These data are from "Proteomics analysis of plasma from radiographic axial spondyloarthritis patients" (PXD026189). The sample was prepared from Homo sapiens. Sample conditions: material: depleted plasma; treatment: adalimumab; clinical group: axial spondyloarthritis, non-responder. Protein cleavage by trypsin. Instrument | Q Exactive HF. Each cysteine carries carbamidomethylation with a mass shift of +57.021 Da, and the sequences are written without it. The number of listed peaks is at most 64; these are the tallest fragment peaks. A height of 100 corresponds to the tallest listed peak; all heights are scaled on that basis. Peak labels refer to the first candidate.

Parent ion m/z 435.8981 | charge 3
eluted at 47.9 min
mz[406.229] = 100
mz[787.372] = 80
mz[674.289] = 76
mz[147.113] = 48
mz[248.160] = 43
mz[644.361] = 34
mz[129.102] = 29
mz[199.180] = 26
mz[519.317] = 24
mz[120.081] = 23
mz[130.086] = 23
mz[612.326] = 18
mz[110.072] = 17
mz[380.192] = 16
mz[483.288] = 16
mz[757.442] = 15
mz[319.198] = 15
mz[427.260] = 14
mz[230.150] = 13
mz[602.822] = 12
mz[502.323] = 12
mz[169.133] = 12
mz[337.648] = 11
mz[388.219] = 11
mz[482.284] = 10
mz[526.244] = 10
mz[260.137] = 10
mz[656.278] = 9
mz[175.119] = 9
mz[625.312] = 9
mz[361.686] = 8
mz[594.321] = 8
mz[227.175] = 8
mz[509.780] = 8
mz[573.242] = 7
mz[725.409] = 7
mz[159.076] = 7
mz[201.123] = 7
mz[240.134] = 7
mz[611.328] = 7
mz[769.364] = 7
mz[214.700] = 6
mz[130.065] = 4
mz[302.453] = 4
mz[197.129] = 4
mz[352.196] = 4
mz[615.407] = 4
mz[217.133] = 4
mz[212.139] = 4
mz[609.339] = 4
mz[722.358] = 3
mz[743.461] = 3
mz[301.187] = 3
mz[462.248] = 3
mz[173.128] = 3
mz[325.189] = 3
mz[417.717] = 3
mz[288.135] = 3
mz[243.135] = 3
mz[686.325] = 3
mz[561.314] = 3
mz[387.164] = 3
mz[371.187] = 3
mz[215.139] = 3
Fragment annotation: 147.113: y1; 248.160: y2; 319.198: y3; 406.229: y4; 519.317: y5; 509.780: y9^2; 602.822: y10^2; 288.135: b2; 674.289: b5; 337.648: b5^2; 787.372: b6; 129.102: y1-H2O; 130.086: y1-NH3; 230.150: y2-H2O; 301.187: y3-H2O; 388.219: y4-H2O; 656.278: b5-H2O; 769.364: b6-H2O; 260.137: a2; 159.076: int SA; 173.128: int IS-CO; 199.180: int LI-CO; 201.123: int IS; 227.175: int LI; 387.164: int RN[Deamidated]D; 573.242: int WRN[Deamidated]D
Assignment: TWRN[Deamidated]DLISATK
Certainty: near certain
Lower-ranked matches: n/a
Molecular formula: C57H92N16O19; Precursor mass error: +0.0 ppm; Bond coverage: 8 of 10; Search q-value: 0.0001; Order not fixed by the main ion series: R3-D5